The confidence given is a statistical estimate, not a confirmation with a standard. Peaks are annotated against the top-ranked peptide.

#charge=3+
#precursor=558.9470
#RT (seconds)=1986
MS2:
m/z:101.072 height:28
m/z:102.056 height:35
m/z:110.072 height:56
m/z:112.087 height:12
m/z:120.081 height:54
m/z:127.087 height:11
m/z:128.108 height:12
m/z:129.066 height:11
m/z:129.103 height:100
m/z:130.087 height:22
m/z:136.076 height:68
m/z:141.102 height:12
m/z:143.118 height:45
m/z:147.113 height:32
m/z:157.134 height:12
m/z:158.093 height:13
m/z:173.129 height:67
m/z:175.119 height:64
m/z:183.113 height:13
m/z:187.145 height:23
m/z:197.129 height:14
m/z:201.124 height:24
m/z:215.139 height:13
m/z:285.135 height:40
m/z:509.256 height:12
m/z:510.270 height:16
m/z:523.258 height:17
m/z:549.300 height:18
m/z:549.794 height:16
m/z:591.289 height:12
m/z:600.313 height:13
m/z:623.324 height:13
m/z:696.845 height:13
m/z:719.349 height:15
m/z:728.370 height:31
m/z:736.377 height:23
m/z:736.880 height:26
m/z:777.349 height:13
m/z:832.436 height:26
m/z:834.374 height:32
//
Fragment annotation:
y1 +R: 175.119
y4 +EWT: 591.289
y6 +GE: 777.349
y7 +G: 834.374
b6: 600.313
b7 +Q: 728.370
y1-NH3: 158.093
imm(Q): 101.072
imm(E): 102.056
imm(R-NH3): 112.087
Likeliest peptide: TRVEGGQLGGEEWTR, 0.90
Mods: none; Error: +4.2 ppm; Explained intensity: 24%; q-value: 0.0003; From protein: SHC-transforming protein 1 (SHC1, P29353); Position in protein: 122-136; Neutral mass: 1673.819 Da; Order not shown by the fragments: T1-G6, G10-E11, E12-T14

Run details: Proteins were digested with trypsin. Precursors were fragmented using HCD; instrument: Q Exactive.